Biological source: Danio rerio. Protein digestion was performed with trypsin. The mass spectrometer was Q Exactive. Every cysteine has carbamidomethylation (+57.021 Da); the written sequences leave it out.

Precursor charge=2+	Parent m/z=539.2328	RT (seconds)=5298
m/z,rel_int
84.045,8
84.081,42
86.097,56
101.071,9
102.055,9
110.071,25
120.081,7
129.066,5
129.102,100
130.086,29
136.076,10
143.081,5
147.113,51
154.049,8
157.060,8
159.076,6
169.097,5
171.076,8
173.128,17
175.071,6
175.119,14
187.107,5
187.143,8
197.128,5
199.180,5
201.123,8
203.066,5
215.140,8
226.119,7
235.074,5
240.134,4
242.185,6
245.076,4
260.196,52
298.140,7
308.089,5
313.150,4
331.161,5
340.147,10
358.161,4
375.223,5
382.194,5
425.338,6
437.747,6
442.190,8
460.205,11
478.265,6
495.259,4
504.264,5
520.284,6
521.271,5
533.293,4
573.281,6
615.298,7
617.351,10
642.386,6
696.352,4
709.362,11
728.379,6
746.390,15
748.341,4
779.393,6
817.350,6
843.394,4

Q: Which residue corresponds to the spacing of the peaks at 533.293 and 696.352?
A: It works out to 163.059, which fits tyrosine (Y) (residue mass 163.063).

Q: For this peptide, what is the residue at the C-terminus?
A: K, that is, lysine.

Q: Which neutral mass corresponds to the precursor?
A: Using (m/z − 1.00728) × 2, the mass is 1076.451 Da.

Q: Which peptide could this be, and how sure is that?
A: SM[+15.9949]M[+15.9949]YSGELK, almost certain

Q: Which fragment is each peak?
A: 129.10 = y1-H2O, 86.10 = imm. L/I, 260.20 = y2, 147.11 = y1, 84.08 = imm. K-NH3, 130.09 = y1-NH3, 136.08 = imm. Y, 102.06 = imm. E, 84.05 = imm. E-H2O, 171.08 = b2-CH4SO, 242.19 = y2-H2O, 779.39 = y7-CH4SO, 235.07 = b2, 843.39 = y7, 533.29 = y5, 696.35 = y6
Probably mixed in: SDKEIEDLK/2 at m/z 538.78, with 203.07 = b2, 331.16 = b3, 375.22 = y3, 460.21 = b4, 504.26 = y4, 617.35 = y5, 746.39 = y6